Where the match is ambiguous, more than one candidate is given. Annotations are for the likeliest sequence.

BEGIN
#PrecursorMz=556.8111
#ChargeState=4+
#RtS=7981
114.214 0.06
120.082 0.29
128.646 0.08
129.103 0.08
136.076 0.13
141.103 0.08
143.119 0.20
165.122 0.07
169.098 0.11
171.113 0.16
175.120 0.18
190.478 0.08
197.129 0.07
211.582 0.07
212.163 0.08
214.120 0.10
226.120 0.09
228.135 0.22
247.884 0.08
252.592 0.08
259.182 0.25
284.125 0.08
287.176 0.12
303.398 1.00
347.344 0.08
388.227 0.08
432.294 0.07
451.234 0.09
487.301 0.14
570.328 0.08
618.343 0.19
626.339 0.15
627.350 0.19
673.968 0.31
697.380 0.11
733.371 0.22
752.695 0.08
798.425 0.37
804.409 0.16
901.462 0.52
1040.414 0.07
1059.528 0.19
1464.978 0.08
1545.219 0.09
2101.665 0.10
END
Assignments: [(143.12, "a2"), (171.11, "b2"), (175.12, "y1"), (214.12, "int VGG"), (228.14, "int GGI"), (284.13, "int PAD"), (451.23, "y8²⁺"), (487.30, "y4"), (570.33, "b7"), (618.34, "y5"), (627.35, "b8"), (733.37, "y6"), (804.41, "y7"), (901.46, "y8"), (1059.53, "y10")]
Best candidate: VALAGASGLVGGIVGTPADMVNVR (fairly confident)
Mods: none
Formula: C96H166N28O30S
Calculated mass: 2223.2045 Da
Precursor error: +4.8 ppm
Matched intensity: 38%
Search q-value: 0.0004
Protein's organism: Drosophila melanogaster
Observed mass: 2223.215 Da

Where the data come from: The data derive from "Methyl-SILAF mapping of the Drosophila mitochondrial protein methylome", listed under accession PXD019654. Taxon: Drosophila melanogaster. Peptides were generated by digestion with trypsin. Fragment ions were generated by HCD.